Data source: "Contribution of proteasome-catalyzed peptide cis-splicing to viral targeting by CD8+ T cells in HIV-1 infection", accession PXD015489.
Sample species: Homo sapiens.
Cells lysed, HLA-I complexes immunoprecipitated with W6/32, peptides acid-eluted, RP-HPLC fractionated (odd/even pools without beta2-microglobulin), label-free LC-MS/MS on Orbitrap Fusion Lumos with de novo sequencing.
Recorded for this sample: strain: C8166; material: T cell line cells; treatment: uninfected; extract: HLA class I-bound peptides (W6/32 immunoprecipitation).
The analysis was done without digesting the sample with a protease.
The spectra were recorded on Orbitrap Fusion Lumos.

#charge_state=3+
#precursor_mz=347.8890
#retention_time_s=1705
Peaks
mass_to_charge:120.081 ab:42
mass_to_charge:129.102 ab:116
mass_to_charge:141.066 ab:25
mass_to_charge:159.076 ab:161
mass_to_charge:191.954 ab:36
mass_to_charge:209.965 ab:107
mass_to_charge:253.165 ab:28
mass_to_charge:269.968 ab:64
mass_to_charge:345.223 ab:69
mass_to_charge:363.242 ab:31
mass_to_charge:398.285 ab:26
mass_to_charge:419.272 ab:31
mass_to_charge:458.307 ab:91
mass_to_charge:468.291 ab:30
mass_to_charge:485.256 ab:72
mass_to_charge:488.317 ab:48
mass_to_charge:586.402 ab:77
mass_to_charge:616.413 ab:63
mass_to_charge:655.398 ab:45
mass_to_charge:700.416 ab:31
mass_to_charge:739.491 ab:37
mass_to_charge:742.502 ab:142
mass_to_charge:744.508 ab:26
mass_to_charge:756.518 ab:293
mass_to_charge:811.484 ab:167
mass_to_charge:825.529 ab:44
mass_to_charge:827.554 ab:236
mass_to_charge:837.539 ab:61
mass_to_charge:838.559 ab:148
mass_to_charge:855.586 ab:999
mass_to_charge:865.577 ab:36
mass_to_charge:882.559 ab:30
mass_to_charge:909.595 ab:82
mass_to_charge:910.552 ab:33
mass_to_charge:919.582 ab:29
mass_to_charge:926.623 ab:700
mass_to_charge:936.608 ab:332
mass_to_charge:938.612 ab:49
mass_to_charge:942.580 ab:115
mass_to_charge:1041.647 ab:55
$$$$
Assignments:
159.076  a2+
345.223  y3+
363.242  y6-NH3++
398.285  internal-LRK
458.307  y4+
586.402  y5+
742.502  y6+
838.559  y7-NH3+
855.586  y7+
909.595  y8-NH3+
926.623  y8+
1041.647  precursor+
Proposed sequence: DALRKIRAV 99%
Calculated mass: 1040.6455 Da
Precursor error: -0.3 ppm
Share of listed intensity explained: 54%
Backbone bonds with an ion: 6 of 8
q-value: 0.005
Species: Homo sapiens
Residues the ladder does not order: R7-V9